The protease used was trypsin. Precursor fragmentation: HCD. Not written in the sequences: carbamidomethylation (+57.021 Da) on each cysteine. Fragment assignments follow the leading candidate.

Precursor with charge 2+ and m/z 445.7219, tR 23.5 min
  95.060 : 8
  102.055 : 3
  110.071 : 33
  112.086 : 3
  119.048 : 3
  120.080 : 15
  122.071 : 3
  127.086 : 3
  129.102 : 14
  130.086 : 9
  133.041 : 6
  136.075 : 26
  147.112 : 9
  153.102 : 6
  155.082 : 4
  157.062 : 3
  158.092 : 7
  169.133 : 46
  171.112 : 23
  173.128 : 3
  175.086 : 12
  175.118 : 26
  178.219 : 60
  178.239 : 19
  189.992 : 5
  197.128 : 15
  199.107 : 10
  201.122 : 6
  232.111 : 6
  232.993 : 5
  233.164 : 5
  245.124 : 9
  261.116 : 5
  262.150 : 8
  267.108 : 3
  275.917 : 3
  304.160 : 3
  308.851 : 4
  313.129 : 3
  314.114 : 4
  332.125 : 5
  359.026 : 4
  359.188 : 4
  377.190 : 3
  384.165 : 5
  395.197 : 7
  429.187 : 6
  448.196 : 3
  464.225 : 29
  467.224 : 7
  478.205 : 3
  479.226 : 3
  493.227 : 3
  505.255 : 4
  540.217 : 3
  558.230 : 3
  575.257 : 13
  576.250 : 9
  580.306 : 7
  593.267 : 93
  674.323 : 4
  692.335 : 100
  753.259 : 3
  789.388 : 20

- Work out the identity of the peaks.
  692.335 = y(5), 593.267 = y(4), 169.133 = internal-PV-28, 464.225 = y(3), 175.118 = y(1), 171.112 = a(2), 789.388 = y(6), 197.128 = internal-PV, 575.257 = y(4)-18, 199.107 = b(2), 245.124 = y(2)-17, 262.150 = y(2), 395.197 = y(6)^2, 158.092 = y(1)-17, 332.125 = internal-EW(ox), 674.323 = y(5)-18, 314.114 = internal-EW(ox)-18, 102.055 = immonium E, 112.086 = immonium R-17

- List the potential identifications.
  TPVEW(ox)SR
Match probability: 0.90
Other contenders: -